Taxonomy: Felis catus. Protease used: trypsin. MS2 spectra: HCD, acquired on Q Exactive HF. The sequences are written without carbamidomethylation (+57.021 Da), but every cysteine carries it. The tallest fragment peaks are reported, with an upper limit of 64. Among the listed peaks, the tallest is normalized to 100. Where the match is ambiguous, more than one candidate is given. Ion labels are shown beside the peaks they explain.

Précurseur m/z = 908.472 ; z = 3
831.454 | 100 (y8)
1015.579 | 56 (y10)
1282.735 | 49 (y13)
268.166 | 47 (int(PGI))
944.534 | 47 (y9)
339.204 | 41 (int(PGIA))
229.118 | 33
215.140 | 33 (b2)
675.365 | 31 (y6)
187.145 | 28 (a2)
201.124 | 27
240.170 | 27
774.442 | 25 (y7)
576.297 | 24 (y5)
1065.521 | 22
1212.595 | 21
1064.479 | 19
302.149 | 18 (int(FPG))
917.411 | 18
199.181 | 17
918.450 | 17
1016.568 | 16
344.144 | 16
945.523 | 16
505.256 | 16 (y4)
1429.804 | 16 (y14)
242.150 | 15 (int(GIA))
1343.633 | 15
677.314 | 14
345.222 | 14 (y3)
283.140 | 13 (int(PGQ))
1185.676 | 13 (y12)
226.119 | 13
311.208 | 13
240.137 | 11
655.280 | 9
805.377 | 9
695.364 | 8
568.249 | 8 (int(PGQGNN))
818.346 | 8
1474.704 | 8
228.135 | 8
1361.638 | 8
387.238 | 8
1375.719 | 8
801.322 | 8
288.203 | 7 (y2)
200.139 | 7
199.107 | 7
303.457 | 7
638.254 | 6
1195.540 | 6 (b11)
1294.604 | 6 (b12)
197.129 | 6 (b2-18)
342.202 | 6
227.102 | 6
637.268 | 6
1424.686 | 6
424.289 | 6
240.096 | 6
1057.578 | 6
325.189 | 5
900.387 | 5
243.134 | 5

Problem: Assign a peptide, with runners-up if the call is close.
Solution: TLYPGQGNNSYVFPGIALGVVACGLR
Confidence: 99%